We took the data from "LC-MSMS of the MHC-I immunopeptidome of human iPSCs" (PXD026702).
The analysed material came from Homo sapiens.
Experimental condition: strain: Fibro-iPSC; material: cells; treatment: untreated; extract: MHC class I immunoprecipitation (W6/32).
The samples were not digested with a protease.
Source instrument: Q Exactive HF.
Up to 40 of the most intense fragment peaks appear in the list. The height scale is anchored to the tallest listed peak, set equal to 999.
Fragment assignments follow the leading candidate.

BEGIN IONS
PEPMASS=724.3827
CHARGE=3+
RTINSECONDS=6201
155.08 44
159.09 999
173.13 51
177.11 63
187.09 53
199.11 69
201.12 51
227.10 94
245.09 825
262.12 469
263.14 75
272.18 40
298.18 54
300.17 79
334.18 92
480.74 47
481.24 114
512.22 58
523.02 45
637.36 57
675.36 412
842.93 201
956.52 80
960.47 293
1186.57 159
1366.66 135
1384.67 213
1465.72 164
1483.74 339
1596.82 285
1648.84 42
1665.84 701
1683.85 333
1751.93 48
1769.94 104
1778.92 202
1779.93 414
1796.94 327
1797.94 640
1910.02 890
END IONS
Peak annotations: 262.12 is y2; 675.36 is b6; 960.47 is b9; 480.74 is b9++; 1186.57 is b11; 1384.67 is b13; 1483.74 is b14; 1596.82 is b15; 1683.85 is b16; 1796.94 is b17; 1910.02 is b18; 1366.66 is b13-H2O; 1465.72 is b14-H2O; 1665.84 is b16-H2O; 1778.92 is b17-H2O; 155.08 is internal-PG; 173.13 is internal-TV-CO; 199.11 is internal-PT; 201.12 is internal-TV; 227.10 is internal-PE; 272.18 is internal-LW-CO; 298.18 is internal-PTV; 300.17 is internal-LW; 512.22 is internal-PGMPE; 637.36 is internal-PEPTVL; 159.09 is imm W; 1779.93 is b17-H2O isotope; 1797.94 is b17 isotope
Hits:
1) FKRGADPGMPEPTVLSLLWG 0.90
Formula: C100H155N25O27S
Monoisotopic mass: 2170.1245 Da
Precursor error: +0.8 ppm
Explained intensity: 81%
From protein: Mitochondrial import receptor subunit TOM7 homolog (TOMM7, Q9P0U1)
Protein's organism: Homo sapiens
Measured neutral mass: 2170.126 Da
Order not shown by the fragments: F1-D6, P7-M9, P10-E11, P12-T13, W19-G20